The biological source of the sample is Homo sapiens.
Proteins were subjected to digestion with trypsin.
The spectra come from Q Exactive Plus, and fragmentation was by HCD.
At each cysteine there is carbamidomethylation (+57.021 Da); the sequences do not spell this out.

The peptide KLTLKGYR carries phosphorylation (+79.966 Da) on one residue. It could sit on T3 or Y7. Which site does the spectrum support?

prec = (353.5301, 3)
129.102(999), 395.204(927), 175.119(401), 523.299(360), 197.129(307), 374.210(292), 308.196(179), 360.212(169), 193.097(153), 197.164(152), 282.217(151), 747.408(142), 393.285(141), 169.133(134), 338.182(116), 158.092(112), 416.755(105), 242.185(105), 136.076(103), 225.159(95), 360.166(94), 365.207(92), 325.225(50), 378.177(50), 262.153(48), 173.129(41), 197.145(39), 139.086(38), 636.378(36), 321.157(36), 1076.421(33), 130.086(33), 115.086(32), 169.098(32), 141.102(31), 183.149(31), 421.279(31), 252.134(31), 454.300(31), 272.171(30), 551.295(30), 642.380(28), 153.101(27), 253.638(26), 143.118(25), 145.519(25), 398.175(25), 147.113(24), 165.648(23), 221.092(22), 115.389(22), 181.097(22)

y2 at 338.182, y3 at 395.204 and y4 at 523.299 can be matched with the modification on T3, but not with it on Y7. Site assignment: T3 (KLT(ph)LKGYR).

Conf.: 0.99
Marked peaks: y1 at 175.12, y2 at 338.18, y3 at 395.20, y4 at 523.30, y4^2 at 262.15, y5 at 636.38, b2 at 242.19, y1-NH3 at 158.09, y2-NH3 at 321.16, y3-NH3 at 378.18, y4-NH3^2 at 253.64, y6-H3PO4^2 at 360.21, y7-H3PO4^2 at 416.76, b2-NH3 at 225.16, b3-H3PO4 at 325.23, internal-GY-CO at 193.10, internal-GY at 221.09, immonium Y at 136.08